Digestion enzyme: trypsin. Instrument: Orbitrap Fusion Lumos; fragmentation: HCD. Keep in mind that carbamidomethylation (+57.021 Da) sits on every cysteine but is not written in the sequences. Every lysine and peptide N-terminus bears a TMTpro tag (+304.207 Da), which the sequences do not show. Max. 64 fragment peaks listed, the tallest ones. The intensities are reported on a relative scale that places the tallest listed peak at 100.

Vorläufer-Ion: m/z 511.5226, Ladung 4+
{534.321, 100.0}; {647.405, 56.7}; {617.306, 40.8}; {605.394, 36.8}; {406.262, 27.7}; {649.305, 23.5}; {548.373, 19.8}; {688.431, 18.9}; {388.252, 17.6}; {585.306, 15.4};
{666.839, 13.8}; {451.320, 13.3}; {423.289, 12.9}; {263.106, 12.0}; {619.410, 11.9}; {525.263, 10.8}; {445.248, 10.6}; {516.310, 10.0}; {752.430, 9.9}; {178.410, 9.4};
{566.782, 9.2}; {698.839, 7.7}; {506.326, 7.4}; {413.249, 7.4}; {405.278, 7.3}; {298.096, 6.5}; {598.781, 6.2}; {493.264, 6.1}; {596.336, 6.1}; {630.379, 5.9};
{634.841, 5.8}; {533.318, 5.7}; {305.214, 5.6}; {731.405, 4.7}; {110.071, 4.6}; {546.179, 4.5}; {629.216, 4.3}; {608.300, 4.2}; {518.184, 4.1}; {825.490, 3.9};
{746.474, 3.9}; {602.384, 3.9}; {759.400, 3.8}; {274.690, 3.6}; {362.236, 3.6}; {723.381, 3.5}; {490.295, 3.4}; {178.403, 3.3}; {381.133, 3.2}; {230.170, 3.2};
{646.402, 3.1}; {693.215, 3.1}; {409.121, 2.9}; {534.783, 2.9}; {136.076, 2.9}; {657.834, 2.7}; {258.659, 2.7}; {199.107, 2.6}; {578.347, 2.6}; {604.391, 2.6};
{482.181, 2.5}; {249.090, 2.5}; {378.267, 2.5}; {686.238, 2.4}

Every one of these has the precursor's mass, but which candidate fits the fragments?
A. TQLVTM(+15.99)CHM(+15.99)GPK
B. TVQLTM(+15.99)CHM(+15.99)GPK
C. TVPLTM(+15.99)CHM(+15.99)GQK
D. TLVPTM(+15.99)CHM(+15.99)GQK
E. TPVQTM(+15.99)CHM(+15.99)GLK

Candidate A. Ion types: b and y; matched: 14 for A, 11 for B, 3 for C, 2 for D and 3 for E.

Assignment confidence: 99%
Peak annotations:
  451.320 y1
  548.373 y2
  274.690 y2²⁺
  605.394 y3
  752.430 y4
  445.248 y5²⁺
  525.263 y6²⁺
  598.781 y7²⁺
  649.305 y8²⁺
  698.839 y9²⁺
  406.262 b1
  534.321 b2
  647.405 b3
  746.474 b4
  688.431 y4-CH4SO
  825.490 y5-CH4SO
  413.249 y5-CH4SO²⁺
  493.264 y6-CH4SO²⁺
  566.782 y7-CH4SO²⁺
  617.306 y8-CH4SO²⁺
  666.839 y9-CH4SO²⁺
  516.310 b2-H2O
  630.379 b3-NH3
  378.267 a1
  506.326 a2
  619.410 a3
  249.090 int(TM(+15.99))
  298.096 int(CH)
  409.121 int(TM(+15.99)C)
  546.179 int(TM(+15.99)CH)
  110.071 immonium H
  305.214 tag ion